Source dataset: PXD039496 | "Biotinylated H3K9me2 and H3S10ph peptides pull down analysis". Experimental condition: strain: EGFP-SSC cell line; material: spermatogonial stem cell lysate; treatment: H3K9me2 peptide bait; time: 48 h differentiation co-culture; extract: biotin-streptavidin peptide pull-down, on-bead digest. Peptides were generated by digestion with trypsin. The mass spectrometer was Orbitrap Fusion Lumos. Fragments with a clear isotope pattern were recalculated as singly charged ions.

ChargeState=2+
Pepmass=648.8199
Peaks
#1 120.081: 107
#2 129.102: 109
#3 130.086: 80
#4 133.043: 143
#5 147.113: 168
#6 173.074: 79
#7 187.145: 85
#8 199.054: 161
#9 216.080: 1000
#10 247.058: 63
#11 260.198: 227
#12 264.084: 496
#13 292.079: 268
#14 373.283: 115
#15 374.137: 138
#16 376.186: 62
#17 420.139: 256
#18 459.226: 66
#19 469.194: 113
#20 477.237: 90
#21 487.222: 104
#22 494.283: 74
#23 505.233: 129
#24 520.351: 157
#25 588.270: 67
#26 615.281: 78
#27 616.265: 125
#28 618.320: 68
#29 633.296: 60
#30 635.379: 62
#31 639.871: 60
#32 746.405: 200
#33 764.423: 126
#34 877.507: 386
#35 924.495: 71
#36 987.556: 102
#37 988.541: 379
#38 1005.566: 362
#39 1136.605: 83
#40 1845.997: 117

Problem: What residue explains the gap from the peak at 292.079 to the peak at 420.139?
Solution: The residue matching the gap of 128.060 is glutamine (Q), residue mass 128.059.

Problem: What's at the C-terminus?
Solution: Lysine (K)

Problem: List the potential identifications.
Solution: C[Carbamidomethyl]MQLT[Formyl]DFILK, probability 0.90

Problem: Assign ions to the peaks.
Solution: 120.081: imm. F; 129.102: y1-18; 130.086: y1-17; 133.043: a1; 147.113: y1; 260.198: y2; 264.084: a2; 292.079: b2; 373.283: y3; 376.186: int(DFI); 420.139: b3; 494.283: y8-18(2+); 505.233: int(LT[Formyl]DF); 520.351: y4; 635.379: y5; 746.405: y6-18; 764.423: y6; 877.507: y7; 987.556: y8-18; 988.541: y8-17; 1005.566: y8; 1136.605: y9